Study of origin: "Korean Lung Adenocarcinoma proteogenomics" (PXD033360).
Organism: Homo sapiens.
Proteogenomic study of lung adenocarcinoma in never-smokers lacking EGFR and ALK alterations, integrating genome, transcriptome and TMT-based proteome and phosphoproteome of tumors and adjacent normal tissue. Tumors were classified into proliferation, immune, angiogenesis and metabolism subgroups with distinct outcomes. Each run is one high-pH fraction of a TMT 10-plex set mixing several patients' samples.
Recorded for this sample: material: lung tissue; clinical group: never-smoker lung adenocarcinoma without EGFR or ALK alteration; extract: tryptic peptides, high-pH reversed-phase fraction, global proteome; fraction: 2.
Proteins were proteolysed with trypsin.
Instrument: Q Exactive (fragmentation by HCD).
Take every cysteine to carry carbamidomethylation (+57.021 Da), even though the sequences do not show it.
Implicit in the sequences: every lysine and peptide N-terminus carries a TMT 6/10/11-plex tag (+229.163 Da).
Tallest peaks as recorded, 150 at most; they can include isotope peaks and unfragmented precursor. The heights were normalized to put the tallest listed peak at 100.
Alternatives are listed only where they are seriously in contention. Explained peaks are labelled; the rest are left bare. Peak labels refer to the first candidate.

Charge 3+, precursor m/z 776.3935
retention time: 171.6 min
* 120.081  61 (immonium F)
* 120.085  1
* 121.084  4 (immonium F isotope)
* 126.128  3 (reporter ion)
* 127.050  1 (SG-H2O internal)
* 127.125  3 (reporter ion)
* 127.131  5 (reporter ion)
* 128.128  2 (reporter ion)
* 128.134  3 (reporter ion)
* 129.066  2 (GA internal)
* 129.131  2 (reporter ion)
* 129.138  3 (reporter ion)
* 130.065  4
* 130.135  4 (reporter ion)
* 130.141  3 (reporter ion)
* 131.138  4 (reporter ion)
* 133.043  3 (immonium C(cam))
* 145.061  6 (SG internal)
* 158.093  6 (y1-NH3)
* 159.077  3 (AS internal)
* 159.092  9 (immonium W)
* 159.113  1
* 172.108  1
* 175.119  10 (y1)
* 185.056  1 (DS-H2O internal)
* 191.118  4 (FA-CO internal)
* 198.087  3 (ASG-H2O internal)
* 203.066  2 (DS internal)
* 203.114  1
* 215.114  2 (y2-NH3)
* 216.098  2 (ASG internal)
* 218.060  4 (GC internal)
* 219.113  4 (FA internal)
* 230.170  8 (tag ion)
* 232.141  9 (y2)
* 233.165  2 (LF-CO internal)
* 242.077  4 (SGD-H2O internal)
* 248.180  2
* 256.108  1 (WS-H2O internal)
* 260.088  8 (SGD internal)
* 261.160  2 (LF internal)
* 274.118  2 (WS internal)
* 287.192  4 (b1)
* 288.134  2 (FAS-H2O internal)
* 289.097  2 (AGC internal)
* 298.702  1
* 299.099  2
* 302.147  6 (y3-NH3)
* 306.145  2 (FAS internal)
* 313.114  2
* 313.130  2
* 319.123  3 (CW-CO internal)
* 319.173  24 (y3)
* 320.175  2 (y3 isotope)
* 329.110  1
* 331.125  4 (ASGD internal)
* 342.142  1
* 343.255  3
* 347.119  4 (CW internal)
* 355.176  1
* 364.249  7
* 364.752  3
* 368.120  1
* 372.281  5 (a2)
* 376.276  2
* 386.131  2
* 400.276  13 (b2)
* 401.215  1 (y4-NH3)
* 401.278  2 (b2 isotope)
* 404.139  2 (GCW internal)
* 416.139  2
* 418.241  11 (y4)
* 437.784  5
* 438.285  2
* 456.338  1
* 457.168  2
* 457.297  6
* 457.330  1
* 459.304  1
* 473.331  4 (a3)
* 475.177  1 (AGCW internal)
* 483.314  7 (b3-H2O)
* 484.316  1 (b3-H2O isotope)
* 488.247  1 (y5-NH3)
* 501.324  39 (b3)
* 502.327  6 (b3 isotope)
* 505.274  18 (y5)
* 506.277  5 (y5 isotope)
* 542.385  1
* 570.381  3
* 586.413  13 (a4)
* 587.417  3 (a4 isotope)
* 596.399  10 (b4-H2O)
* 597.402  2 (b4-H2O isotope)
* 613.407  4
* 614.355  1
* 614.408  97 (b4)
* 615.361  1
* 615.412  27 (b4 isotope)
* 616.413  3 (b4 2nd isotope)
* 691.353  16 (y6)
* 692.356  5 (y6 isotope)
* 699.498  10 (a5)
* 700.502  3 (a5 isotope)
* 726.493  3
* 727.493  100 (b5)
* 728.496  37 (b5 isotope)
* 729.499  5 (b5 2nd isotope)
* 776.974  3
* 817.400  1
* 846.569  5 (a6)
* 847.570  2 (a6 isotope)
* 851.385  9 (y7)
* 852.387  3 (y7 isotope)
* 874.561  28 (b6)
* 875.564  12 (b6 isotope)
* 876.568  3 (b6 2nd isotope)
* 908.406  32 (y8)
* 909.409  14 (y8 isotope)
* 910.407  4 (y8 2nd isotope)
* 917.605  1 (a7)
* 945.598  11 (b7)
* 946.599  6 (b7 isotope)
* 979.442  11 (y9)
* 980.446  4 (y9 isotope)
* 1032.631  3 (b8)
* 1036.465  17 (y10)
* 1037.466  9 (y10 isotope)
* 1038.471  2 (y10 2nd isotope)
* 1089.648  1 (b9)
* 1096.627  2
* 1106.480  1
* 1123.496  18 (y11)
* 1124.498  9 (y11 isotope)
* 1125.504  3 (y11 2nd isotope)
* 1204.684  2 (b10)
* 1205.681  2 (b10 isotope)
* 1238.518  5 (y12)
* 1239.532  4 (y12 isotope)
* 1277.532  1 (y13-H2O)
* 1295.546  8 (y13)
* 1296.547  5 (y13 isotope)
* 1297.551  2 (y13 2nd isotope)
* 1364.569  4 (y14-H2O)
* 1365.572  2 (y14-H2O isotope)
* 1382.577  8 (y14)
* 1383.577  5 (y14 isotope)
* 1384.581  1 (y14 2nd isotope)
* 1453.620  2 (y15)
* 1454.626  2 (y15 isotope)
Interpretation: GLTLLFASGDSGAGCWSVSGR
Reliability: 99%
Error: +0.3 ppm
Intensity explained: 93%
Backbone bonds with an ion: 20 of 20
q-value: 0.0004
Protein match: Tripeptidyl-peptidase 1 (TPP1, O14773)
Location: 351-371
Measured neutral mass: 2326.159 Da